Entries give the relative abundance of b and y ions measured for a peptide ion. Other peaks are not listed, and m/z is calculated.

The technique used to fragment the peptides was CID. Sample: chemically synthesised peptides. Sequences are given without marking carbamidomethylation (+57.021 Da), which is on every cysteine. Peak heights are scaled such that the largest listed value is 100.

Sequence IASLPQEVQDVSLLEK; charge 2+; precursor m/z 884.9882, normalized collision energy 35
272.160,2 b3
276.155,2 y2
385.245,3 b4
389.239,5 y3
502.324,3 y4
589.356,16 y5
610.356,2 b6
688.424,5 y6
692.870,100 y12++
739.398,3 b7
749.412,19 y13++
792.928,7 y14++
803.451,8 y7
828.446,4 y15++
838.467,4 b8
931.509,15 y8
966.525,2 b9
1030.578,10 y9
1081.552,4 b10
1159.620,7 y10
1180.621,6 b11
1267.653,1 b12
1287.679,2 y11
1380.737,3 b13
1384.732,78 y12
1493.821,3 b14
1497.816,2 y13
1584.848,1 y14

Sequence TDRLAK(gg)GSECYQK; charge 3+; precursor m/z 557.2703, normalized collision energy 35
217.082,5 b2
243.637,10 b4++
275.171,5 y2
279.156,2 b5++
299.636,1 y4++
364.158,4 y5++
373.183,18 b3
400.225,100 b6++
407.674,7 y6++
428.735,25 b7++
436.184,6 y7++
438.235,15 y3
472.251,28 b8++
486.267,28 b4
536.773,26 b9++
557.304,3 b5
592.772,16 y9++
598.265,47 y4
616.788,7 b10++
649.314,7 y10++
698.320,16 b11++
727.308,62 y5
762.349,30 b12++
784.878,5 y12++
799.442,15 b6
814.340,42 y6
856.464,6 b7
871.361,91 y7
943.496,3 b8
1113.499,1 y8

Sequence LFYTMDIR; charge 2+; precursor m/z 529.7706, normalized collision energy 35
175.119,6 y1
261.160,27 b2
288.203,14 y2
318.163,8 y5++
399.694,35 y6++
403.230,7 y3
424.223,9 b3
473.229,4 y7++
534.270,2 y4
635.318,23 y5
656.311,3 b5
771.338,4 b6
798.381,100 y6
884.422,2 b7
945.450,4 y7

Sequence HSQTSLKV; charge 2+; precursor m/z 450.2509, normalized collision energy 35
225.098,15 b2
246.181,24 y2
353.157,2 b3
359.265,4 y3
391.711,35 b7++
454.204,2 b4
541.237,12 b5
547.345,5 y5
654.321,100 b6
675.404,13 y6
762.436,29 y7
782.416,14 b7

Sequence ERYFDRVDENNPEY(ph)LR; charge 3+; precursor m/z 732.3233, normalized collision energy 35
286.151,8 b2
288.203,3 y2
330.641,3 y4++
356.158,2 b5++
379.168,6 y5++
434.209,9 b6++
436.189,1 y6++
449.214,2 b3
483.743,6 b7++
493.211,1 y7++
531.233,17 y3
541.257,95 b8++
557.732,12 y8++
596.283,17 b4
605.778,20 b9++
615.245,13 y9++
660.275,10 y4
662.799,28 b10++
664.780,8 y10++
711.310,72 b5
719.821,100 b11++
742.830,32 y11++
757.328,50 y5
768.347,5 b12++
800.344,9 y12++
832.869,29 b13++
867.411,9 b6
871.371,19 y6
873.878,10 y13++
954.383,13 b14++
955.409,32 y14++
966.479,2 b7
985.414,16 y7
1010.925,8 b15++
1033.460,3 y15++
1081.506,2 b8
1114.456,12 y8
1210.549,1 b9
1229.483,6 y9
1324.592,1 b10
1328.552,4 y10

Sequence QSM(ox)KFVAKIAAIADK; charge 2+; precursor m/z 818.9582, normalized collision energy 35
333.177,14 y3
446.261,11 y4
517.298,14 y5
588.335,21 y6
637.895,4 y12++
638.297,11 b5
688.392,11 b13++
701.419,18 y7
711.413,11 y13++
737.365,100 b6
745.905,96 b14++
754.929,54 y14++
808.402,4 b7
829.514,14 y8
900.551,21 y9
936.497,7 b8
999.620,25 y10
1049.581,7 b9
1120.618,7 b10
1146.688,29 y11
1191.655,4 b11
1274.783,7 y12
1304.740,7 b12
1375.777,4 b13
1490.804,7 b14

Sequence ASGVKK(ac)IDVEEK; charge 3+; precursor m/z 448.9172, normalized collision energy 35
159.076,5 b2
276.155,3 y2
307.187,1 b6++
310.150,1 y5++
315.166,1 b4
363.729,3 b7++
405.198,3 y3
421.243,5 b8++
443.261,14 b5
470.777,1 b9++
504.266,5 y4
515.793,8 y8++
535.298,2 b10++
565.327,4 y9++
593.838,100 y10++
613.367,2 b6
619.293,11 y5
637.354,24 y11++
732.377,1 y6

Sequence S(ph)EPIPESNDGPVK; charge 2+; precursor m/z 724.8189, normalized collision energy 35
297.048,1 b2
394.101,1 b3
400.255,2 y4
423.204,1 y8++
471.730,5 y9++
507.185,20 b4
515.282,2 y5
528.272,3 y10++
576.798,67 y11++
629.325,4 y6
641.320,2 y12++
716.357,14 y7
934.355,1 b8
942.453,100 y9
1049.382,2 b9
1055.537,6 y10
1152.589,3 y11

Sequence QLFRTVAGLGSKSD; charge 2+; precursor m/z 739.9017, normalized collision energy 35
242.150,2 b2
332.169,2 y7++
349.172,5 y3
436.204,5 y4
437.251,2 b8++
467.746,3 y10++
493.225,18 y5
493.793,5 b9++
522.303,3 b10++
545.319,5 b4
565.819,5 b11++
606.309,17 y6
619.330,8 y12++
629.867,9 b12++
646.367,32 b5
663.331,31 y7
673.383,100 b13++
675.872,6 y13++
745.436,6 b6
816.473,31 b7
833.436,5 y9
873.494,9 b8
934.484,3 y10
986.578,45 b9
1043.600,15 b10
1090.585,2 y11
1130.632,25 b11
1237.654,3 y12
1258.727,2 b12

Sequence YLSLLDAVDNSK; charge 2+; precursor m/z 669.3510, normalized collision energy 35
234.145,3 y2
277.155,25 b2
348.188,9 y3
364.187,11 b3
431.219,6 y8++
463.215,36 y4
477.271,10 b4
531.277,7 y10++
562.283,32 y5
587.819,2 y11++
590.355,23 b5
633.320,24 y6
705.382,11 b6
748.347,77 y7
776.419,11 b7
861.431,55 y8
875.487,18 b8
974.515,18 y9
990.514,6 b9
1061.547,100 y10
1104.557,3 b10
1174.631,2 y11
1191.589,2 b11